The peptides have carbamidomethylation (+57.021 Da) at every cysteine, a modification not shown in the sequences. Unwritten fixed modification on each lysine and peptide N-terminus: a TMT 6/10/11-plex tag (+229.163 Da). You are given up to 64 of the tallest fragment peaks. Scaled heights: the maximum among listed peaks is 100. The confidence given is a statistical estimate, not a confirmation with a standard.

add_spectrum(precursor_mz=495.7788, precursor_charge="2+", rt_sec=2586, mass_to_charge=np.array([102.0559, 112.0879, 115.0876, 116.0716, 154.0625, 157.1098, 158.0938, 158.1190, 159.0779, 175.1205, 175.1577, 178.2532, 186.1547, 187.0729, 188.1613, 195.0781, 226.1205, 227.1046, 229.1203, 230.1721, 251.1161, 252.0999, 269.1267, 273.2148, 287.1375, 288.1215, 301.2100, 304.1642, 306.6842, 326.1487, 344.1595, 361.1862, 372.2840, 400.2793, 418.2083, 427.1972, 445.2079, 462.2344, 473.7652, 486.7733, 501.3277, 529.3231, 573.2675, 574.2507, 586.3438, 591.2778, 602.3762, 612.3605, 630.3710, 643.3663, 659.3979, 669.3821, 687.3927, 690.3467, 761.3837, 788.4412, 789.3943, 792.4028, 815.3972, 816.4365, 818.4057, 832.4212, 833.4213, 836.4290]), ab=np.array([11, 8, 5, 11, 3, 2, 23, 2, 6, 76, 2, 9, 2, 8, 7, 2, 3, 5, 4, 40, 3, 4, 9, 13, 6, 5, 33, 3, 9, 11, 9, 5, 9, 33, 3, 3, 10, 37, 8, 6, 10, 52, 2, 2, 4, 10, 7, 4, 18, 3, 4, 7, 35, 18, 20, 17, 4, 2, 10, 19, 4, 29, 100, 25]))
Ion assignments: 175.1205 y1 +R, 304.1642 y2 +E, 361.1862 y3 +G, 462.2344 y4 +T, 591.2778 y5 +E, 690.3467 y6 +V, 301.2100 b1 +A, 400.2793 b2 +V, 529.3231 b3 +E, 630.3710 b4 +T, 687.3927 b5 +G, 816.4365 b6 +E, 157.1098 y1-H2O, 158.0938 y1-NH3, 287.1375 y2-NH3, 344.1595 y3-NH3, 445.2079 y4-NH3, 573.2675 y5-H2O, 574.2507 y5-NH3, 612.3605 b4-H2O, 669.3821 b5-H2O, 273.2148 a1, 372.2840 a2, 501.3277 a3, 602.3762 a4, 659.3979 a5, 788.4412 a6, 486.7733 precursor-H2O²⁺, 159.0779 internal TG, 187.0729 internal GE, 229.1203 internal VE, 288.1215 internal ETG, 102.0559 imm(E), 112.0879 imm(R-NH3), 230.1721 intact tag
Leading candidate: AVETGER (99%)
Modified residues: only the fixed ones | Formula: C38[13C]4H72N11[15N]O15 | Theoretical neutral mass: 989.5345 Da | Precursor error: +8.7 ppm | Explained intensity: 65% | Cleavages seen: 6 of 6 | Precursor neutral mass: 989.543 Da

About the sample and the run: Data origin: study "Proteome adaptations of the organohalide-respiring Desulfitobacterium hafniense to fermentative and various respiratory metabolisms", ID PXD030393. Derived from Desulfitobacterium hafniense DCB-2. Sample conditions: strain: DCB-2; material: cells; extract: OFF-Gel peptide fraction; fraction: 02. Protein digestion was performed with trypsin. The measurements used Orbitrap Fusion Lumos as the mass spectrometer and HCD for fragmentation.